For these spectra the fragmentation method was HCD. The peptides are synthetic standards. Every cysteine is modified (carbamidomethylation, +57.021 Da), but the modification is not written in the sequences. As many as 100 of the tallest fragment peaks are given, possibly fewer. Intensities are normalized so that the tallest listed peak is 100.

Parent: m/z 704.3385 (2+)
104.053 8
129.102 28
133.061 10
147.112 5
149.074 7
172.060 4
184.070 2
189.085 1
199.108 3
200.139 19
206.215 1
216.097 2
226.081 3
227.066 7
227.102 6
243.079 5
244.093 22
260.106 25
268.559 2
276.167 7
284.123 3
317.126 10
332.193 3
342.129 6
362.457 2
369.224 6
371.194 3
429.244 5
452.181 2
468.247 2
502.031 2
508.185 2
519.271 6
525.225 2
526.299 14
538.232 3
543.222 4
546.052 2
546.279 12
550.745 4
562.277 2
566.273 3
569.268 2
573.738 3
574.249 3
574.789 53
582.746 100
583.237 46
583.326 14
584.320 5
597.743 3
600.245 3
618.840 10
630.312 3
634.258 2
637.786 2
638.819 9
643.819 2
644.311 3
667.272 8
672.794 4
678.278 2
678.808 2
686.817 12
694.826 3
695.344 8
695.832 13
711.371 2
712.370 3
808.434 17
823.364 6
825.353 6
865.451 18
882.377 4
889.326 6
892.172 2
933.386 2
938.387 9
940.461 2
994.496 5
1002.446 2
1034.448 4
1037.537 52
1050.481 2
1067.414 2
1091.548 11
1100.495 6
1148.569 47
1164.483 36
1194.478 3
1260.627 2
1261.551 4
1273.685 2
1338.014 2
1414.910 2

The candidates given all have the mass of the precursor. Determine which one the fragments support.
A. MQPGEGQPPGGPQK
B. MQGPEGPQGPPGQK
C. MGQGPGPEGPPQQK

B

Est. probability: 99%
Explained peaks: 104.053 is imm. M, 129.102 is y1-H2O, 147.112 is y1, 243.079 is b2-NH3, 260.106 is b2, 284.123 is int GPE, 317.126 is b3, 332.193 is y3, 429.244 is y4, 526.299 is y5, 543.222 is b5, 546.279 is y11^2, 566.273 is y12-NH3^2, 574.789 is y12^2, 583.326 is y6, 600.245 is b6, 630.312 is y13-NH3^2, 638.819 is y13^2, 695.832 is precursor-NH3^2, 711.371 is y7, 808.434 is y8, 825.353 is b8, 865.451 is y9, 882.377 is b9, 994.496 is y10, 1091.548 is y11, 1148.569 is y12, 1261.551 is b13